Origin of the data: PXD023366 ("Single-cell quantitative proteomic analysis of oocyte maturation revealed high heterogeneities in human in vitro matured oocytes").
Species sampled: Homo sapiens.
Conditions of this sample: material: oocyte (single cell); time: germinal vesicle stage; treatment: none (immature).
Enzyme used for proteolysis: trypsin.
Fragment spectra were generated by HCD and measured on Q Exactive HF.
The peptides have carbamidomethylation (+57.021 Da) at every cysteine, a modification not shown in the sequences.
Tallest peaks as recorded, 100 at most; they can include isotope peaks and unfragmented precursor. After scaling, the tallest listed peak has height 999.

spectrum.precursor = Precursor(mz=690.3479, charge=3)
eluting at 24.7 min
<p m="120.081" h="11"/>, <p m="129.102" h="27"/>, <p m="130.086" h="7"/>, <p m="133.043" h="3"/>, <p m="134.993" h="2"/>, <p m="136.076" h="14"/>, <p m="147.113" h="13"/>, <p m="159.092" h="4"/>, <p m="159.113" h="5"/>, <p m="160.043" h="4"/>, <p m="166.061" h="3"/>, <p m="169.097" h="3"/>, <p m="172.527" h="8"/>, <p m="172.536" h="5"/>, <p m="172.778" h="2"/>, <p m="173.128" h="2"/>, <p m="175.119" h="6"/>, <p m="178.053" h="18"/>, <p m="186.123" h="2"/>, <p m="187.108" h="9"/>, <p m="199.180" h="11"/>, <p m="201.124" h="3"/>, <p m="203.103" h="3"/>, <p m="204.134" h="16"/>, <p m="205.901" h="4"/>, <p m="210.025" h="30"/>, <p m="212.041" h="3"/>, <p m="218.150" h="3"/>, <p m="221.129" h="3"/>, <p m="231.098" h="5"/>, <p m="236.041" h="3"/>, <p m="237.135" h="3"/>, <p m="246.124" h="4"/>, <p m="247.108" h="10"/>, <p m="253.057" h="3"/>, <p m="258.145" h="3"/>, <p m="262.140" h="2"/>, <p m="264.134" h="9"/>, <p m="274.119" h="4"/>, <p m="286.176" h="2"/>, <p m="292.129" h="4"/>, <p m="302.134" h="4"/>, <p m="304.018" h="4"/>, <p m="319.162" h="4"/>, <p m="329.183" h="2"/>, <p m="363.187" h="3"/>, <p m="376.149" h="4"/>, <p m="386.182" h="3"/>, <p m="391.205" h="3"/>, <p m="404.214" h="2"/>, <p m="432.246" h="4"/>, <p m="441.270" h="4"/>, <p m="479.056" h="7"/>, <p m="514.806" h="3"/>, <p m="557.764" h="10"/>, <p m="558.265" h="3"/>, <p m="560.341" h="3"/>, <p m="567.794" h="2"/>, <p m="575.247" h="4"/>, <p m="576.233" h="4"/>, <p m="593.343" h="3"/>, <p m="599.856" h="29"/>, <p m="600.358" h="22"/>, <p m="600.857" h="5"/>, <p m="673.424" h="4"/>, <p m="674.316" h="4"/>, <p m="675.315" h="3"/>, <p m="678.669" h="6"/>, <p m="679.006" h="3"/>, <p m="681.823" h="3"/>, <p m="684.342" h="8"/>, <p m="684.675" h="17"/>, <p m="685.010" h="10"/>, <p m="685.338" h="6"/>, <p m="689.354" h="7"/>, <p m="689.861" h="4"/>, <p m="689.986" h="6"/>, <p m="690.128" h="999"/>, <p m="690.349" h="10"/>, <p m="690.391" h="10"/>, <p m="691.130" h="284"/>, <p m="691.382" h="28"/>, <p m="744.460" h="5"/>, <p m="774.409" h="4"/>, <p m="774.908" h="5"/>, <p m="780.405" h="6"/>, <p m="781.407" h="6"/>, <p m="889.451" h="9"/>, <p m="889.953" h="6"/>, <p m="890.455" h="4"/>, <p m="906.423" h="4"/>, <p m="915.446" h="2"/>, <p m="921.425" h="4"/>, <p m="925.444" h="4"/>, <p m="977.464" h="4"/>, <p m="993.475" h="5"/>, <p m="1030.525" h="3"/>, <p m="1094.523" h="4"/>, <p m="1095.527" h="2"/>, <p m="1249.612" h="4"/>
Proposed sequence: QYTEAVKDCTEALKLDGK
Confidence: confident, 99%
PTMs: only the fixed ones
Formula: C88H145N23O32S
Observed mass: 2068.022 Da
Explained peaks: 129.102: y1-H2O, 130.086: y1-NH3, 133.043: C(cam) immonium, 136.076: Y immonium, 147.113: y1, 186.123: y2-H2O, 187.108: y2-NH3, 204.134: y2, 264.134: a2, 274.119: b2-H2O, 292.129: b2, 302.134: y3-NH3, 319.162: y3, 376.149: b3-NH3, 432.246: y4, 560.341: y5, 567.794: y10++, 575.247: b5-H2O, 576.233: b5-NH3, 673.424: y6, 674.316: b6-H2O, 675.315: b6-H2O iso1, 684.342: precursor-H2O+++, 684.675: precursor-NH3+++, 685.010: precursor-NH3+++ iso1, 690.349: precursor+++, 744.460: y7, 774.409: y14++, 774.908: y14++ iso1, 889.451: y16++, 889.953: y16++ iso1, 890.455: y16++ iso2, 1249.612: y11